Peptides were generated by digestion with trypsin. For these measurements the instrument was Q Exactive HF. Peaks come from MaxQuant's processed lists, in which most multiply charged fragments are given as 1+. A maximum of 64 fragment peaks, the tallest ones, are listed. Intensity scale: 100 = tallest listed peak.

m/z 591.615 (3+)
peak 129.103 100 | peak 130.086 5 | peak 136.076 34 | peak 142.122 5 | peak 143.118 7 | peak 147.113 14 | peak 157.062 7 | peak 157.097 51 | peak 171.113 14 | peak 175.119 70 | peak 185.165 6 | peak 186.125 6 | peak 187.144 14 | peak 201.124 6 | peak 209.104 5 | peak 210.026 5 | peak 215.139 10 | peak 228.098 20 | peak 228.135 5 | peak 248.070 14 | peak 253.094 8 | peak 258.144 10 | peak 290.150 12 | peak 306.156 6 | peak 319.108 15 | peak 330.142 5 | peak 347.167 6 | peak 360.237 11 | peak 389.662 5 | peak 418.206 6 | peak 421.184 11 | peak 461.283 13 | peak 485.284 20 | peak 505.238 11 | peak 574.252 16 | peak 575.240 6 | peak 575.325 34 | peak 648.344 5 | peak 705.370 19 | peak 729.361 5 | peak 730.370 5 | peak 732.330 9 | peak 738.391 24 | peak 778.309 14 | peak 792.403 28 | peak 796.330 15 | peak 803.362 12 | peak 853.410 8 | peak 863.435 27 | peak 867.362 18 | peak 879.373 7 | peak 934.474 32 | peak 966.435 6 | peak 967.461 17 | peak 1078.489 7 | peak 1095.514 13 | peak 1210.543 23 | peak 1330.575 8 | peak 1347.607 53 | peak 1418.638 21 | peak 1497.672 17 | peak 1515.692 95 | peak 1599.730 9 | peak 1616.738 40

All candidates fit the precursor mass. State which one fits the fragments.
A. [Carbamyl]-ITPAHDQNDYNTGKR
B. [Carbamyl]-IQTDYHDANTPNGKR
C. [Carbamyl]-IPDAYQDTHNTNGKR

The answer is A. Counting the matched b and y ions gives 15 for A, 4 for B and 5 for C.

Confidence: probable
Assigned peaks: a1 (129.103), imm Y (136.076), b1 (157.097), y1 (175.119), int(GK) (186.125), int(AH) (209.104), int(HD) (253.094), b2 (258.144), int(PAH) (306.156), y3 (360.237), y7-H2O^2 (418.206), int(PAHD) (421.184), y4 (461.283), y5 (575.325), y6 (738.391), y7 (853.410), y8 (967.461), y9-NH3 (1078.489), y9 (1095.514), y10 (1210.543), y11-NH3 (1330.575), y11 (1347.607), y12 (1418.638), y13-H2O (1497.672), y13 (1515.692), y14-NH3 (1599.730), y14 (1616.738)